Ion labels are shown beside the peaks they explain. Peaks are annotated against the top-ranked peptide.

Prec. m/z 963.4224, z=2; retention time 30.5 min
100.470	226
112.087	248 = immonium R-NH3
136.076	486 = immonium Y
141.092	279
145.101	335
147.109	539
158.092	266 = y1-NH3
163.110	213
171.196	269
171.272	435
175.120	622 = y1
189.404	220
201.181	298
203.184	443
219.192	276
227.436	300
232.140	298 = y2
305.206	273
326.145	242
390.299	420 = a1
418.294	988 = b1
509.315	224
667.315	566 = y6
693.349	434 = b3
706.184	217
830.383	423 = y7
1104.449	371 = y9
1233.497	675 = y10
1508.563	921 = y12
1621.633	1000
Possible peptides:
* [iTRAQ8plex]-IC[Carbamidomethyl]DEC[Carbamidomethyl]NYGSYQGR: almost certain
Modified residues: an iTRAQ 8-plex tag on the N-terminus, carbamidomethylation on C2 and carbamidomethylation on C5
Chemical formula: C72[13C]7H120N23[15N]O28S2
Calculated mass: 1924.8351 Da
Precursor mass error: -2.5 ppm
Source protein: PHD finger protein 5A (PHF5A, A0A8C2P4E4)
Position in protein: 159-171
Taxon: Capra hircus
Measured neutral mass: 1924.830 Da
Order taken from the database: C2-D3, C5-N6, G8-Q11

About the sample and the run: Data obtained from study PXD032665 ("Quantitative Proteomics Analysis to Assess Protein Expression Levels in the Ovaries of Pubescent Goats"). Biological source: Capra hircus. Sample details: strain: Anhui white goat; material: ovary; itraq mix: prepubertal and pubertal ovaries. Protein cleavage by trypsin. Recorded on Q Exactive HF.